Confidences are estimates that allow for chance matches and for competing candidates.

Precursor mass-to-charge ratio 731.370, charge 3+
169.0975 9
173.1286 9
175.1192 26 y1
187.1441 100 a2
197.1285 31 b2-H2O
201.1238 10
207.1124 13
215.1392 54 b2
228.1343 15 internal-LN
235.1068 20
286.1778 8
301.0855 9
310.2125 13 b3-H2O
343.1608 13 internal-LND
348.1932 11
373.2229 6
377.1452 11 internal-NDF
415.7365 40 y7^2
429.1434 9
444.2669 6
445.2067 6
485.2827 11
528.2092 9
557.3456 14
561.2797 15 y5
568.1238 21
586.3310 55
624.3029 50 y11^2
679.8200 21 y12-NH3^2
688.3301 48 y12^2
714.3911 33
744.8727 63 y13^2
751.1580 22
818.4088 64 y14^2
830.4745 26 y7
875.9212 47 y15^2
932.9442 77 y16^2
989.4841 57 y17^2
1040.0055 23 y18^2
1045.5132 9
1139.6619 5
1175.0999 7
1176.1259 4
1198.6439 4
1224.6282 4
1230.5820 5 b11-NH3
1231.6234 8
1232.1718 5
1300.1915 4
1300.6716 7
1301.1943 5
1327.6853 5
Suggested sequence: ITLNDFLQGMNDIRPSAMR (firm)
Modified residues: none; Chemical formula: C93H154N28O29S2; Theoretical neutral mass: 2191.0878 Da; Bonds covered: 11 of 18; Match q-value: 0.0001; Protein match: ATPase family gene 2 protein homolog A (Afg2a, Q3UMC0); Protein's organism: Mus musculus

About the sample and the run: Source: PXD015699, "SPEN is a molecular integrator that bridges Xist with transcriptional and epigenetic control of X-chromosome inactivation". Organism(s): Mus musculus. Protease: trypsin. The instrument in this experiment was Q Exactive HF-X; ions were fragmented by HCD.